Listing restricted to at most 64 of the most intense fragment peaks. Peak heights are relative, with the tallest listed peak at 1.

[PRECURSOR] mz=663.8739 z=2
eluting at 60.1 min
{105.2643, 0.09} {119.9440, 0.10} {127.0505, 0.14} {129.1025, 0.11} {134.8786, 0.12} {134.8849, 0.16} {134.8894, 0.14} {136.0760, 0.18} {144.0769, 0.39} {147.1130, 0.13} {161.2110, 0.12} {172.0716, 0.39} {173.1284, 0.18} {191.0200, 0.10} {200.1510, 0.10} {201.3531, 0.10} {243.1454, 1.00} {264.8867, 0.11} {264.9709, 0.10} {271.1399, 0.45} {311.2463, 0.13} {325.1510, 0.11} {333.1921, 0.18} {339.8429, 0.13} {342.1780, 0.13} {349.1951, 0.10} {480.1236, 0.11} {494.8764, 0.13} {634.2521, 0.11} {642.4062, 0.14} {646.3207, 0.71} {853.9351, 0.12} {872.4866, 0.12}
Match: [Carbamidomethyl]-NVAILIPESWK
Estimated probability: 0.85
Alternatives: none of these (prob. 0.15)
Monoisotopic mass: 1325.7343 Da
Intensity explained: 58%
Bond coverage: 7 of 10
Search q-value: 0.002
Source protein: Calcium-activated chloride channel regulator 1 (Clca1, Q9D7Z6)
Taxon: Mus musculus
Residues the ladder does not order: P7-S9
What each peak is: 147.1130 is y1, 333.1921 is y2, 646.3207 is y5, 872.4866 is y7, 172.0716 is b1, 271.1399 is b2, 342.1780 is b3, 129.1025 is y1-H2O, 325.1510 is b3-NH3, 144.0769 is a1, 243.1454 is a2

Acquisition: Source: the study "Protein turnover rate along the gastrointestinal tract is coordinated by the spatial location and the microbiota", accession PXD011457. Taxonomy: Mus musculus. Sample details: treatment: germ-free. enzyme=trypsin. The spectra were recorded with HCD fragmentation.